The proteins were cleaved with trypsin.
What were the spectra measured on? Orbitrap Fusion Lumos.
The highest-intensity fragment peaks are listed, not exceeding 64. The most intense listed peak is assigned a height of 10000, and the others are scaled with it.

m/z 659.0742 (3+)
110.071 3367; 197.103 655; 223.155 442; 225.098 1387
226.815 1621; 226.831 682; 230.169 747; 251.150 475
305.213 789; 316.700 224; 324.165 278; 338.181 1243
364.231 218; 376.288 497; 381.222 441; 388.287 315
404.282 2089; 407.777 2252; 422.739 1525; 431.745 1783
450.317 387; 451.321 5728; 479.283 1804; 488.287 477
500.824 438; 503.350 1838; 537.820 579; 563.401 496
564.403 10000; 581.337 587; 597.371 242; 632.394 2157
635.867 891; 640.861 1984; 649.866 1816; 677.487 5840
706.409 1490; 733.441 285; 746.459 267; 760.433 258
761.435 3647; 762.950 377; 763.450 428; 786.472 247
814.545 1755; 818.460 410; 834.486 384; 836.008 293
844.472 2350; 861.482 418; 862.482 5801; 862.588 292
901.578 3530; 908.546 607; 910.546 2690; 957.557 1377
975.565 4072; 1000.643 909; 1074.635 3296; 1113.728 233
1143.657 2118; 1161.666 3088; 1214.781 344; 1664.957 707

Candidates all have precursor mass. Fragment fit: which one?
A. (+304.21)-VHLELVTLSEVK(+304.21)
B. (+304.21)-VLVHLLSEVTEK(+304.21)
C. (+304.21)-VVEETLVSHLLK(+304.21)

C - (+304.21)-VVEETLVSHLLK(+304.21). Ion matches (b and y): 4 for A, 4 for B and 22 for C.

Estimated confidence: confident
Annotated peaks:
- immonium H, 110.071
- internal SH-CO, 197.103
- internal HL-CO, 223.155
- internal SH, 225.098
- internal HL, 251.150
- tag ion, 305.213
- internal VSH, 324.165
- internal SHL, 338.181
- internal HLL, 364.231
- a_1, 376.288
- b_1, 404.282
- y_4^2+, 407.777
- y_1, 451.321
- y_6^2+, 500.824
- b_2, 503.350
- y_2, 564.403
- b_3, 632.394
- b_9-H2O^2+, 640.861
- b_9^2+, 649.866
- y_3, 677.487
- b_10^2+, 706.409
- a_4, 733.441
- b_4, 761.435
- b_11^2+, 762.950
- b_11^2+ 13C, 763.450
- y_11^2+, 786.472
- y_4, 814.545
- a_5, 834.486
- b_5-H2O, 844.472
- b_5, 862.482
- y_5, 901.578
- b_6-H2O, 957.557
- b_6, 975.565
- y_6, 1000.643
- b_7, 1074.635
- y_7, 1113.728
- b_8-H2O, 1143.657
- b_8, 1161.666
- y_8, 1214.781